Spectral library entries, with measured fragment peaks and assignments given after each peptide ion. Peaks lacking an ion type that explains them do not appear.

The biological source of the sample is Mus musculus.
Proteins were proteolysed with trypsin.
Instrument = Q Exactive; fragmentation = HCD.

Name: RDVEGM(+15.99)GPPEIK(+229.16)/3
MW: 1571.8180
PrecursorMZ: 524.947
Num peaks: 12
102.055 25 Imm-E
230.170 82 intact tag
272.135 16 b2+
358.229 20 y4++
376.275 100 y1+
489.360 63 y2+
500.247 15 b4+
557.267 53 b5+
618.402 26 y3+
697.326 27 b7-CH4SO+
715.455 57 y4+
761.324 29 b7+
Confidence: 0.99